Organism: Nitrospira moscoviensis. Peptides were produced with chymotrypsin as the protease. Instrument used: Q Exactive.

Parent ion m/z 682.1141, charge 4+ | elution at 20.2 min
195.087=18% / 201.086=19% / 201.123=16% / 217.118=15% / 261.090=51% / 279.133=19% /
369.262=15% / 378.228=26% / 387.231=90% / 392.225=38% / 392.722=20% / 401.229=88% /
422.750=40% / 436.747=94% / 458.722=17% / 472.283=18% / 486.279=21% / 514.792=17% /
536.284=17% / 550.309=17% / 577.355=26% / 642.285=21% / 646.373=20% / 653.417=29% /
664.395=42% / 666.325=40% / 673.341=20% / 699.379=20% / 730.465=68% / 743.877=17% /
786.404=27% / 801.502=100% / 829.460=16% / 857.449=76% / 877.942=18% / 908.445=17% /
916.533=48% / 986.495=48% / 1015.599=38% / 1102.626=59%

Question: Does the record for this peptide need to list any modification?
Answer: No modification to report.

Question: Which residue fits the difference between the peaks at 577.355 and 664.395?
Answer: Here the gap is 87.040, a match for serine (S) with its residue mass of 87.032.

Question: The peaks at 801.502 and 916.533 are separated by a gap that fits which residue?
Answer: Gap of 115.031 observed, consistent with residue mass 115.027 for aspartate (D).

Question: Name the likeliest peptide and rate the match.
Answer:
1. LVRHASHAVGAGSADGHSVDAPVLVRF	near certain

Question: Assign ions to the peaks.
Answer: 801.502 (y7) | 436.747 (b8++) | 401.229 (b7++) | 730.465 (y6) | 1102.626 (y10) | 916.533 (y8) | 664.395 (b6) | 1015.599 (y9) | 392.225 (b7-H2O++) | 786.404 (y24+++) | 577.355 (b5) | 486.279 (b9++) | 392.722 (b7-NH3++) | 646.373 (b6-H2O) | 195.087 (int. GH) | 877.942 (y18++) | 743.877 (b16++) | 514.792 (b10++) | 550.309 (b11++) | 369.262 (b3)

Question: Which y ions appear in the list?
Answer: y6, y7, y8, y9, y10, y18 and y24.

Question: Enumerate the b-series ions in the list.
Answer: b3, b5, b6, b7, b8, b9, b10, b11 and b16.